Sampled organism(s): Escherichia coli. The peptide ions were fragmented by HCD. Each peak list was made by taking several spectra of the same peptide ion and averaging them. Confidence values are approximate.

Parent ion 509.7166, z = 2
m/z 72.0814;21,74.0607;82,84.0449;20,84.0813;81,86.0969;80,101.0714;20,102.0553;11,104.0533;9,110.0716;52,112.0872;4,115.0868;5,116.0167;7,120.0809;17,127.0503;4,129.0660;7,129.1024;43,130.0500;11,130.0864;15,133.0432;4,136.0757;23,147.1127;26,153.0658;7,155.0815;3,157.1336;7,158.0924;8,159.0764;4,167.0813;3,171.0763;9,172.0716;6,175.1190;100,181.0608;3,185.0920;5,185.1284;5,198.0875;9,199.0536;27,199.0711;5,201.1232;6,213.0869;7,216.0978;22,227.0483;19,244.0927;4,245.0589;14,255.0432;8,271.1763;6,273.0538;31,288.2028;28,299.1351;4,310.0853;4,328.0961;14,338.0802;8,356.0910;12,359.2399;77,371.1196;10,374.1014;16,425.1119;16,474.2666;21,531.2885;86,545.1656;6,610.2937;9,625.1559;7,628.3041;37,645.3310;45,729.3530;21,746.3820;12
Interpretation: C[Pyro-carbamidomethyl]ETNGDAIR
Probability: 0.99
Calculated mass: 1017.4186 Da
Matched intensity: 61%
Bond coverage: 7 of 8
Protein match: Malonyl CoA-acyl carrier protein transacylase (fabD, P0AAI9)
Protein positions: 236-244
Peak identities:
m/z 72.0814;21 ?,74.0607;82 imm T,84.0449;20 imm E-H2O,84.0813;81 ?,86.0969;80 imm L/I,101.0714;20 ?,102.0553;11 imm E,104.0533;9 ?,110.0716;52 ?,112.0872;4 imm R-NH3,115.0868;5 ?,116.0167;7 a1+,120.0809;17 ?,127.0503;4 ?,129.0660;7 ?,129.1024;43 ?,130.0500;11 ?,130.0864;15 ?,133.0432;4 ?,136.0757;23 ?,147.1127;26 ?,153.0658;7 ?,155.0815;3 ?,157.1336;7 int. AI-CO,158.0924;8 y1-NH3+,159.0764;4 ?,167.0813;3 ?,171.0763;9 ?,172.0716;6 int. NG,175.1190;100 y1+,181.0608;3 ?,185.0920;5 ?,185.1284;5 int. AI,198.0875;9 int. TN-H2O,199.0536;27 ?,199.0711;5 ?,201.1232;6 ?,213.0869;7 ?,216.0978;22 int. TN,227.0483;19 ?,244.0927;4 int. GDA,245.0589;14 a2+,255.0432;8 b2-H2O+,271.1763;6 y2-NH3+,273.0538;31 b2+,288.2028;28 y2+,299.1351;4 ?,310.0853;4 ?,328.0961;14 ?,338.0802;8 ?,356.0910;12 b3-H2O+,359.2399;77 y3+,371.1196;10 ?,374.1014;16 b3+,425.1119;16 ?,474.2666;21 y4+,531.2885;86 y5+,545.1656;6 b5+,610.2937;9 ?,625.1559;7 ?,628.3041;37 y6-NH3+,645.3310;45 y6+,729.3530;21 y7-NH3+,746.3820;12 y7+